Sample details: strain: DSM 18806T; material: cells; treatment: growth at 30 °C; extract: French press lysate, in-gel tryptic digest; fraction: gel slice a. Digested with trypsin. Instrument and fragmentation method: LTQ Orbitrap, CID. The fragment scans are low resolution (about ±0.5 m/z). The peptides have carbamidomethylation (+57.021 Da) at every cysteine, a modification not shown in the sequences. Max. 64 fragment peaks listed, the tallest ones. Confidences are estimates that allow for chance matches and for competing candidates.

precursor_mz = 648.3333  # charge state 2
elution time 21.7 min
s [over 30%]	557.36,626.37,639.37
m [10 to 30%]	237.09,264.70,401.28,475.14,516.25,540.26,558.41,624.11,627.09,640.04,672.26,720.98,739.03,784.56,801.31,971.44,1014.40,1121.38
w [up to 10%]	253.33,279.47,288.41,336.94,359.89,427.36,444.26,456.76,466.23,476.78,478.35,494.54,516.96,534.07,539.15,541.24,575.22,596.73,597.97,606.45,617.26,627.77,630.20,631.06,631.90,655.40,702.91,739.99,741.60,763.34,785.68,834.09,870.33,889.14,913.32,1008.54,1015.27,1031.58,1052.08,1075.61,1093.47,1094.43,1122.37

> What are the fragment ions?
444.26 = y3; 557.36 = y4; 672.26 = y5; 801.31 = y6; 401.28 = y6++; 516.25 = y8++; 624.11 = b5; 739.03 = b6; 1121.38 = b9; 539.15 = y4-H2O; 540.26 = y4-NH3; 913.32 = y7-NH3; 1014.40 = y8-NH3; 237.09 = a2; 1093.47 = a9; 639.37 = p-H2O++; 541.24 = y4-NH3 iso1; 558.41 = y4 iso1; 739.99 = b6 iso1; 1015.27 = y8-NH3 iso1; 1122.37 = b9 iso1

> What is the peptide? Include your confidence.
- TYTEEDIRLR [99%]

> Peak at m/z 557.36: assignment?
m/z 557.36 is assigned as y4, that is, the last 4 residues (IRLR), charge 1+.

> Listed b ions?
b5, b6 and b9.